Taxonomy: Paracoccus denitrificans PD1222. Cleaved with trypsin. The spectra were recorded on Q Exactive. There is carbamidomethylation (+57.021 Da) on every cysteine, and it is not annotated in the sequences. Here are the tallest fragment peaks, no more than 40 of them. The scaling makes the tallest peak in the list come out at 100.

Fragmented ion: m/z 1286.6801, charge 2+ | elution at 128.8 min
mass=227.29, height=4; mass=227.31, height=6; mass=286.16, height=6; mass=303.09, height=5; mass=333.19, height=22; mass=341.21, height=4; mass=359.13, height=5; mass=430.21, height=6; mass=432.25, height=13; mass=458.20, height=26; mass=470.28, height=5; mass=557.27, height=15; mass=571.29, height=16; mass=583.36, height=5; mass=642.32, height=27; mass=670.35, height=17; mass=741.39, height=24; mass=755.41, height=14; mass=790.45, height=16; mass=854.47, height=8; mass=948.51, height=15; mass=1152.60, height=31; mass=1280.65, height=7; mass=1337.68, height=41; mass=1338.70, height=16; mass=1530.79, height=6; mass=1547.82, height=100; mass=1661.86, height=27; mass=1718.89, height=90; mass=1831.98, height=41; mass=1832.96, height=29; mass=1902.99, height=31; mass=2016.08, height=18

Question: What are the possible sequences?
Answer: VGDWVLALGNPLGQGFSASTGIVSAR
ID confidence: near certain

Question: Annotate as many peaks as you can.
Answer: {"int WV": 286.16, "y(3)+": 333.19, "int GDW": 359.13, "a(4)+": 430.21, "y(4)+": 432.25, "b(4)+": 458.20, "b(5)+": 557.27, "b(6)+": 670.35, "b(7)+": 741.39, "y(8)+": 790.45, "b(8)+": 854.47, "y(10)+": 948.51, "y(12)+": 1152.60, "y(13)+": 1280.65, "y(14)+": 1337.68, "y(16)-NH3+": 1530.79, "y(16)+": 1547.82, "y(17)+": 1661.86, "y(18)+": 1718.89, "y(19)+": 1831.98, "y(20)+": 1902.99, "y(21)+": 2016.08}

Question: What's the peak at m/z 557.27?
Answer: At m/z 557.27: b(5)+, corresponding to the first 5 residues (VGDWV), charge 1+.

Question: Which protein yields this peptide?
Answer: Probable periplasmic serine endoprotease DegP-like (Pden_1382, A1B1T9), residues 205 to 230.

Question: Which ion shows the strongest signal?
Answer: m/z 1547.82 is y(16)+: the last 16 residues (PLGQGFSASTGIVSAR), charge 1+.

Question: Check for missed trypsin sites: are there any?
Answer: Count: 0.